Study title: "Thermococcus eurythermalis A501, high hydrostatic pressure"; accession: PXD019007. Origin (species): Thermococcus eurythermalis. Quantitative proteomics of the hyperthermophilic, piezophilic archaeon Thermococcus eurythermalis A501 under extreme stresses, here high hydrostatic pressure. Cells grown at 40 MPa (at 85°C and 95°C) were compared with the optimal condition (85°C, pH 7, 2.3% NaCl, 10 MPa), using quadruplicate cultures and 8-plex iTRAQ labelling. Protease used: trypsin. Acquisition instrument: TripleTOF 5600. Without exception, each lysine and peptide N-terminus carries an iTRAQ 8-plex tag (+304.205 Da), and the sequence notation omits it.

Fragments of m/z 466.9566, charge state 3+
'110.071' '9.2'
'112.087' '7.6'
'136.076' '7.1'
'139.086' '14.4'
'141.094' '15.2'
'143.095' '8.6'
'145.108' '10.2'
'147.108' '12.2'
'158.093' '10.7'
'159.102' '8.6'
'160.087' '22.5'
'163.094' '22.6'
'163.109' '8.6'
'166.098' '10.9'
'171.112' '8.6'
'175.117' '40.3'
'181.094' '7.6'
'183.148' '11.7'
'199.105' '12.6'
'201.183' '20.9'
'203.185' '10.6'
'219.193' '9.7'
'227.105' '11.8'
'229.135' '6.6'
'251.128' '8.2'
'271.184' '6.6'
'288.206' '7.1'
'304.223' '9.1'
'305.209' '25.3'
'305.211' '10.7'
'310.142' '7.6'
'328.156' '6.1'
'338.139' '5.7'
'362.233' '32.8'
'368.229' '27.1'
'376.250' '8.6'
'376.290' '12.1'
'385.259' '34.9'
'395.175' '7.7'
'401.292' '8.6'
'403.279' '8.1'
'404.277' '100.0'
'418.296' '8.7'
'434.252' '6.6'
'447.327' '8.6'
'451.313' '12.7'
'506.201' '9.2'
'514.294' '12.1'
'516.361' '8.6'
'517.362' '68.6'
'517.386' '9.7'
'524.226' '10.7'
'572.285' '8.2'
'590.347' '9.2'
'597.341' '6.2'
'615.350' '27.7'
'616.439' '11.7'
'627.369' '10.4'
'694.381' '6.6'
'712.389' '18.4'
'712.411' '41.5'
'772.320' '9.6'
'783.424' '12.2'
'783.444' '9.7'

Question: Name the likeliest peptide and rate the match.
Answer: VIVAPTEPIR
Probability: 99%

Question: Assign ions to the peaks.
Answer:
112.087 immonium R-NH3
158.093 y(1)-NH3
171.112 int(VA)
175.117 y(1)
227.105 int(EP)
288.206 y(2)
305.211 cleaved tag
368.229 y(3)-NH3
376.290 a(1)
385.259 y(3)
404.277 b(1)
514.294 y(4)
517.362 b(2)
597.341 y(5)-H2O
615.350 y(5)
616.439 b(3)
694.381 y(6)-H2O
712.389 y(6)
783.444 y(7)

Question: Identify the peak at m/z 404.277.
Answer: m/z 404.277 is identified as b(1), representing the first residue (V), charge 1+.

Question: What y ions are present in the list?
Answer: y1, y2, y3, y4, y5, y6 and y7.